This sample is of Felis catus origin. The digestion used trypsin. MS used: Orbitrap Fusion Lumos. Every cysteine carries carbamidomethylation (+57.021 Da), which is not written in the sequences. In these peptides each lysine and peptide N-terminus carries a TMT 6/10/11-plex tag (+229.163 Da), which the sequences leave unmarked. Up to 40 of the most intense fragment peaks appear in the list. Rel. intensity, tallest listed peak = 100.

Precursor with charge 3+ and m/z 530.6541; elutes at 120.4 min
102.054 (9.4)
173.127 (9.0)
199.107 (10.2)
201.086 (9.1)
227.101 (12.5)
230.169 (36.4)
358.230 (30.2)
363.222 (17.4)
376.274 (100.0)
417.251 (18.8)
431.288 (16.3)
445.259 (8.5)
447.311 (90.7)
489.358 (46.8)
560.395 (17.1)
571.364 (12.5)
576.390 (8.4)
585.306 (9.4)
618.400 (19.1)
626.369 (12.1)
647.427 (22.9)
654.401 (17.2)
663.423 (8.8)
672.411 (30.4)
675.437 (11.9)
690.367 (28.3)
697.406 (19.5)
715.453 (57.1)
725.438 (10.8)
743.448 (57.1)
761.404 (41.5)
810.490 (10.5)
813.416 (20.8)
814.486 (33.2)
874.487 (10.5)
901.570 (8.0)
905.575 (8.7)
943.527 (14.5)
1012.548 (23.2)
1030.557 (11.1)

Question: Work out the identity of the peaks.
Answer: 376.274 [y1 +K], 447.311 [y2 +A], 560.395 [y3 +L], 647.427 [y4 +S], 571.364 [b3 +VLE], 672.411 [b4 +T], 743.448 [b5 +A], 814.486 [b6 +A], 943.527 [b7 +E], 1030.557 [b8 +S], 654.401 [b4-H2O], 725.438 [b5-H2O], 1012.548 [b8-H2O], 201.086 [int(AE)], 102.054 [imm(E)], 230.169 [intact tag]

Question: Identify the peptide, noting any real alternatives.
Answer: VLETAAESLAK [0.99]
Further peaks fit a co-eluting peptide: M(+15.99)IAEALPELK (3+), giving 489.358 [y2], 618.400 [y3], 690.367 [b4], 715.453 [y4], 761.404 [b5], 874.487 [b6]